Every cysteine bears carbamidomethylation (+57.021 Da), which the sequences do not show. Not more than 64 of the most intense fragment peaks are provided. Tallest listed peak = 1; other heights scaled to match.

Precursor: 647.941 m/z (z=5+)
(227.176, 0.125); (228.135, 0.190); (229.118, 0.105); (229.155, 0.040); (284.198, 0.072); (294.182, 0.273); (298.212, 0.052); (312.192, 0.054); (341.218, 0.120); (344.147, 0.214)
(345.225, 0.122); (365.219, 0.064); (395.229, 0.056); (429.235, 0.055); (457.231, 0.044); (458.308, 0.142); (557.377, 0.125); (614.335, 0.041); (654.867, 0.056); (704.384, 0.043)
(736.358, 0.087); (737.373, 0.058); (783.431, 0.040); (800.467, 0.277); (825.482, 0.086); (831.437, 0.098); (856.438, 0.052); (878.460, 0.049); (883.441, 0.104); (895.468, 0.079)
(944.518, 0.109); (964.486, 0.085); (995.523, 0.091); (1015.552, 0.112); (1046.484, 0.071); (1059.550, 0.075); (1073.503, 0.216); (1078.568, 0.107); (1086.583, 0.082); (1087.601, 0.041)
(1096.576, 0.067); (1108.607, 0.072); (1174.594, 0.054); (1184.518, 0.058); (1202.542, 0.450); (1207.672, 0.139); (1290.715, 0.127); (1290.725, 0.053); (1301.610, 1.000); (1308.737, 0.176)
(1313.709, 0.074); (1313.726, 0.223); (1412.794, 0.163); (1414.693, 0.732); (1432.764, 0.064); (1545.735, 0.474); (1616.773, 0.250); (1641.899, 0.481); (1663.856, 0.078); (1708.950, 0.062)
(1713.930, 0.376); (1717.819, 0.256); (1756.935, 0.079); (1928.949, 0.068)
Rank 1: IVALAVEHQFVTPLTAMLVESNEEGRPER 0.90
Modifications: none
Formula: C142H231N39O45S
Monoisotopic mass: 3234.6707 Da
Intensity explained: 50%
Bonds covered: 12 of 28
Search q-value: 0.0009
Protein match: Inter-alpha-trypsin inhibitor heavy chain 2 (itih2, Q5RH29)
Residues: 607-635
Peaks accounted for:
- 229.118: int VE
- 284.198: b3
- 294.182: int TPL-H2O
- 312.192: int TPL
- 429.235: int LVES
- 614.335: y5
- 654.867: b12++
- 944.518: b9-NH3
- 964.486: y17++
- 1073.503: y9
- 1108.607: b10
- 1184.518: y10-H2O
- 1202.542: y10
- 1207.672: b11
- 1290.725: b12-H2O
- 1301.610: y11
- 1308.737: b12
- 1414.693: y12
- 1545.735: y13
- 1616.773: y14
- 1717.819: y15

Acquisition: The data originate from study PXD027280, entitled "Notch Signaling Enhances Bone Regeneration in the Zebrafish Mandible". Origin (species): Danio rerio. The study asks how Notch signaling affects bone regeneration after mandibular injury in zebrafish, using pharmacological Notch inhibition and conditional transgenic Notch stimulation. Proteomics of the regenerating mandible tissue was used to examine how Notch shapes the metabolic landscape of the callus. Sample details: material: regenerating mandible tissue. Digestion was done with trypsin. Tandem mass spectra were obtained on Q Exactive HF. Where isotope peaks gave a fragment's charge, it was converted to its singly charged m/z.